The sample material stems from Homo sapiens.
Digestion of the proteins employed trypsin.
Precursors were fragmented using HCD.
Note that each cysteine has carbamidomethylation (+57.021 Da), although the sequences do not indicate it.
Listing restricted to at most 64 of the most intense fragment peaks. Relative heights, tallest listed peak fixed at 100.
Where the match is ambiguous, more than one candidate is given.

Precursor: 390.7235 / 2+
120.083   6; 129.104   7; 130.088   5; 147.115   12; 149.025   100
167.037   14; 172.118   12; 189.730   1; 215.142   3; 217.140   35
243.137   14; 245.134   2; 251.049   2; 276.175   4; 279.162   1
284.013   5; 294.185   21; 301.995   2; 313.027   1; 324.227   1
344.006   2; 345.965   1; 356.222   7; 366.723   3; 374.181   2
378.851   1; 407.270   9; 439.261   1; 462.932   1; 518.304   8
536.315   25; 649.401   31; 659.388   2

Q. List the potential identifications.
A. MLELFK (0.99)

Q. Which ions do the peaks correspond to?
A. Imm-F 120.083, y1-H2O 129.104, y1-NH3 130.088, y1 147.115, internal-LE-CO 215.142, a2 217.140, internal-LE 243.137, b2 245.134, y2-H2O 276.175, y2 294.185, internal-LEL 356.222, b3 374.181, y3 407.270, y4-H2O 518.304, y4 536.315, y5 649.401

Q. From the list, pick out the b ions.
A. b2 and b3.

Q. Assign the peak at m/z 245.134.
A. m/z 245.134 = b2; the first 2 residues (ML), charge 1+.